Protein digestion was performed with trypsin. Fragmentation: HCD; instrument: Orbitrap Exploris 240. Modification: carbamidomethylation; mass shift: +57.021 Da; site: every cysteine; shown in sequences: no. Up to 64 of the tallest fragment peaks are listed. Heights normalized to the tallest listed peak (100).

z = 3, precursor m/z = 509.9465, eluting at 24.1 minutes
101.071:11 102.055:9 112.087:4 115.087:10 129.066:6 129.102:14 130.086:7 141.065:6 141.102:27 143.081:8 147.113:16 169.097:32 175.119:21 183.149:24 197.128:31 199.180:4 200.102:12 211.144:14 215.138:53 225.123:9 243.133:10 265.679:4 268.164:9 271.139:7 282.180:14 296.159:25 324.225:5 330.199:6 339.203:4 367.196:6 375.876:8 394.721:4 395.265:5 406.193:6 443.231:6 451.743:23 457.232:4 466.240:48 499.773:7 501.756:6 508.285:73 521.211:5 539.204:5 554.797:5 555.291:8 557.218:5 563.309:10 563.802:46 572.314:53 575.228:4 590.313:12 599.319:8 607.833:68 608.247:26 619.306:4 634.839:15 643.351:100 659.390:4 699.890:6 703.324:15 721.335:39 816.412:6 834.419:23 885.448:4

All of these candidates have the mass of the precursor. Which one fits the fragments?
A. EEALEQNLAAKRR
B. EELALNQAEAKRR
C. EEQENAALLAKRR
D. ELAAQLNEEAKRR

Answer: D (ELAAQLNEEAKRR). Matched b and y ions stand at 4 for A, 6 for B, 4 for C and 12 for D.

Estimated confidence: 0.99
Fragment assignments:
imm Q 101.071
a1 102.055
imm R-NH3 112.087
internal-AA-CO 115.087
internal-AA 143.081
y1 175.119
internal-AQ 200.102
a2 215.138
b2-H2O 225.123
b2 243.133
y4 2+ 265.679
internal-AAQ 271.139
b3-H2O 296.159
y5 2+ 330.199
b4-H2O 367.196
y6 2+ 394.721
y7-NH3 2+ 443.231
y7 2+ 451.743
y8-NH3 2+ 499.773
y8 2+ 508.285
y9-H2O 2+ 563.309
y9-NH3 2+ 563.802
y9 2+ 572.314
y10 2+ 607.833
y11-NH3 2+ 634.839
y11 2+ 643.351
y5 659.390
y12 2+ 699.890
y7-NH3 885.448